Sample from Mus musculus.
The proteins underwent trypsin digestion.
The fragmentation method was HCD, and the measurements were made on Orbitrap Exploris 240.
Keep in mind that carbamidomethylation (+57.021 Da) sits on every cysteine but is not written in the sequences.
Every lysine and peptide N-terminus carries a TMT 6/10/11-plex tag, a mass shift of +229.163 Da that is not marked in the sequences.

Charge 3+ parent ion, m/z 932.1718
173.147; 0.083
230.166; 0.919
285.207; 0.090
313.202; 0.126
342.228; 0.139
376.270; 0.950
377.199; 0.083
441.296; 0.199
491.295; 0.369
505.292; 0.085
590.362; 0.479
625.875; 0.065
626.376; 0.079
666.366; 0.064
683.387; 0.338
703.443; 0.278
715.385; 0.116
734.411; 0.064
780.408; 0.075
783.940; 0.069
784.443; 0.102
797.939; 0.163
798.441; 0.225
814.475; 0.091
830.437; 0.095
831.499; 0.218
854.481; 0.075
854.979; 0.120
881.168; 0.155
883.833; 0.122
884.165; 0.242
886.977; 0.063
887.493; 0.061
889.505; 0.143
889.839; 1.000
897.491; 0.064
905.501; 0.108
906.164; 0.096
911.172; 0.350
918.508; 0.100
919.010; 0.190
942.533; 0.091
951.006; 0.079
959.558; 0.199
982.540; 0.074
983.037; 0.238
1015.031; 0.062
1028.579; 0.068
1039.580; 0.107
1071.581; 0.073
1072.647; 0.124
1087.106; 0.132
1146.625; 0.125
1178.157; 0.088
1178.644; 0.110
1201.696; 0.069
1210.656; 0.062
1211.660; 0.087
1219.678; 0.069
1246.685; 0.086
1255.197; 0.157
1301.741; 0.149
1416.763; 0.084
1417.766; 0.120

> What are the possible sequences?
M[Oxidation]M[Oxidation]VGNNLKDTQLQQIVDK - 99%

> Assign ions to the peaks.
- y_1, 376.270
- y_2, 491.295
- y_3, 590.362
- y_4, 703.443
- y_5, 831.499
- y_6, 959.558
- y_7, 1072.647
- y_9, 1301.741
- y_10, 1416.763
- b_1, 377.199
- y_5-NH3, 814.475
- y_6-NH3, 942.533
- cleaved tag, 230.166
- y_10 13C, 1417.766

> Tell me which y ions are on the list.
y1, y2, y3, y4, y5, y6, y7, y9 and y10.

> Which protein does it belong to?
Calcineurin subunit B type 1 (Ppp3r1, Q63810), residues 118 to 135.